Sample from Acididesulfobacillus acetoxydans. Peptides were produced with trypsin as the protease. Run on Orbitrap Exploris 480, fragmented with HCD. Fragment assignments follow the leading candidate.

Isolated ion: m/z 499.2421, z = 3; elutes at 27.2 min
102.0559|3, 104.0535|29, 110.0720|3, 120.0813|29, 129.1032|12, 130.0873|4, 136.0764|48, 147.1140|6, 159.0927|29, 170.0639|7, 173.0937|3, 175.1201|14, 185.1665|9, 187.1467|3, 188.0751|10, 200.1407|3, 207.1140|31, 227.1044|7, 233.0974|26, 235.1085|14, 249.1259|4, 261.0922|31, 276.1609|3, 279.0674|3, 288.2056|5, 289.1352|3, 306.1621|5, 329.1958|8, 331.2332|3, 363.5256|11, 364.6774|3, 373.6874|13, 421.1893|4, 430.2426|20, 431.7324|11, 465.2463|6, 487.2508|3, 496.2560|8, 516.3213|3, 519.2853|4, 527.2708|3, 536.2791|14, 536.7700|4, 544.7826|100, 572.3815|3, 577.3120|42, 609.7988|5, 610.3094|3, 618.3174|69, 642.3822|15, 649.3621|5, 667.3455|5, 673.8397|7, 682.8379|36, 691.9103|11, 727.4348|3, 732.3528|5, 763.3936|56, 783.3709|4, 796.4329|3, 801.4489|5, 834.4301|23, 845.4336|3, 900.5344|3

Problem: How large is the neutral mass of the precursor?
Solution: 1494.704 Da, found by subtracting 1.00728 from the m/z and multiplying the difference by 3.

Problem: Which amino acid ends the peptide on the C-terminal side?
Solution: R = arginine.

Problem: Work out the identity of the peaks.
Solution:
175.1201  y1
519.2853  y4
431.7324  y7²⁺
496.2560  y8²⁺
544.7826  y9²⁺
363.5256  y9³⁺
618.3174  y10²⁺
682.8379  y11²⁺
261.0922  b2
732.3528  y6-NH3
845.4336  y7-NH3
487.2508  y8-H2O²⁺
609.7988  y10-NH3²⁺
673.8397  y11-H2O²⁺
233.0974  a2
227.1044  int(PE)
102.0559  imm(E)
104.0535  imm(M)
120.0813  imm(F)

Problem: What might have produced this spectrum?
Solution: MEFPELTEMGRR - 0.99